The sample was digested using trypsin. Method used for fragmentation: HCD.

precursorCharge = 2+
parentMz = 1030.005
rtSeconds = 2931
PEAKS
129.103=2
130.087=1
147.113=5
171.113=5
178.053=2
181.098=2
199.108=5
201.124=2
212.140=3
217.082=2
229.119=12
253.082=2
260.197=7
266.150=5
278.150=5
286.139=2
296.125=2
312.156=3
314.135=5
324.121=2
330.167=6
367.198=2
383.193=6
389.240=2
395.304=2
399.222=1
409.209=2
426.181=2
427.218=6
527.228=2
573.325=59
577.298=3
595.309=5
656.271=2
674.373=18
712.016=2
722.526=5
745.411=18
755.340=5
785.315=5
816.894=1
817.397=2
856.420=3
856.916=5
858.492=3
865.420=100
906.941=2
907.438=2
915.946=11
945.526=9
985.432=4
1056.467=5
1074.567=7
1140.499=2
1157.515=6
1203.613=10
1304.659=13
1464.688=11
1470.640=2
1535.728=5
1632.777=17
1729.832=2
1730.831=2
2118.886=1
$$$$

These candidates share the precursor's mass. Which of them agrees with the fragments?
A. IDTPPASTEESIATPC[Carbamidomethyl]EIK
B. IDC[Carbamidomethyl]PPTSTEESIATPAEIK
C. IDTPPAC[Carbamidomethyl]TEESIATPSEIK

C, namely IDTPPAC[Carbamidomethyl]TEESIATPSEIK. The counts of b and y ions that match are 14 for A, 5 for B and 24 for C.

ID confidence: 99%
Fragment assignments:
129.103,y1-H2O
130.087,y1-NH3
147.113,y1
171.113,int(TP-CO)
181.098,int(TP-H2O)
199.108,int(TP)
201.124,a2
217.082,int(DT)
229.119,b2
260.197,y2
266.150,int(PPA)
286.139,int(TPS)
296.125,int(DTP-H2O)
312.156,b3-H2O
314.135,int(DTP)
330.167,b3
367.198,int(TPPA)
389.240,y3
399.222,a4
409.209,b4-H2O
426.181,int(PPAC[Carbamidomethyl])
427.218,b4
527.228,int(PPAC[Carbamidomethyl]T)
573.325,y5
577.298,b6-H2O
595.309,b6
656.271,int(PPAC[Carbamidomethyl]TE)
674.373,y6
745.411,y7
755.340,b7
816.894,y15²⁺
817.397,y15²⁺ iso1
856.420,y16-H2O²⁺
856.916,y16-H2O²⁺ iso1
858.492,y8
865.420,y16²⁺
906.941,y17-H2O²⁺
907.438,y17-NH3²⁺
915.946,y17²⁺
945.526,y9
985.432,b9
1074.567,y10
1203.613,y11
1304.659,y12
1464.688,y13
1535.728,y14
1632.777,y15
1729.832,y16
1730.831,y16 iso1